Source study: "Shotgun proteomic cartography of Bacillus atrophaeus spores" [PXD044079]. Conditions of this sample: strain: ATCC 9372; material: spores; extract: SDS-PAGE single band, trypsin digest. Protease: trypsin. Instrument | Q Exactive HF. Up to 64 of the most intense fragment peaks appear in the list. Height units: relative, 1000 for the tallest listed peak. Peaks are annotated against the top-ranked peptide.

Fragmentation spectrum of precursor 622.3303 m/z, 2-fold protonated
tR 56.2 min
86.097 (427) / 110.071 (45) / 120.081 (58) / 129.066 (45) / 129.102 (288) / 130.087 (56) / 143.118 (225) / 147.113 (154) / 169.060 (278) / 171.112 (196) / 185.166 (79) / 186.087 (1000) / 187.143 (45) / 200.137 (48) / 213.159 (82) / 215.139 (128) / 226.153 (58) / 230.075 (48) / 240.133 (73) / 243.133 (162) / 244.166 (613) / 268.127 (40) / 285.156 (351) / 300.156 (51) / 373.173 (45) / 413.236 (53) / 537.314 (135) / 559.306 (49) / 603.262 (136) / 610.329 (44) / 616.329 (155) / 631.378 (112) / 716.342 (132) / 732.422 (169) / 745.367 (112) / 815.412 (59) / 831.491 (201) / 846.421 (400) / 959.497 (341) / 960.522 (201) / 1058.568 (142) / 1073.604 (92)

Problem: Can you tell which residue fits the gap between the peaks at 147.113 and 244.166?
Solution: The gap amounts to 97.053; the matching residue is proline (P) at residue mass 97.053.

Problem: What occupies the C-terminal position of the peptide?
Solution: K (lysine).

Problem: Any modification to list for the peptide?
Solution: No reportable modification.

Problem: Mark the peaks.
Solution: 147.113 y1 +K, 244.166 y2 +P, 559.306 y5 +SID, 616.329 y6 +G, 745.367 y7 +E, 846.421 y8 +T, 959.497 y9 +L, 1058.568 y10 +V, 186.087 b2 +GQ, 285.156 b3 +V, 129.102 y1-H2O, 130.087 y1-NH3, 226.153 y2-H2O, 300.156 y6-NH3^2, 169.060 b2-NH3, 268.127 b3-NH3, 610.329 b6-H2O, 185.166 internal VL-CO, 187.143 internal LT-CO, 213.159 internal VL, 215.139 internal LT, 373.173 internal GSID, 86.097 immonium L/I

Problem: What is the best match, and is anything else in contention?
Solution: GQVLTEGSIDPK (very high, 99%)

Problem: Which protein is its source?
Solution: DNA-directed RNA polymerase subunit beta' (rpoC, A0ABM5M3F4), residues 1021 to 1032.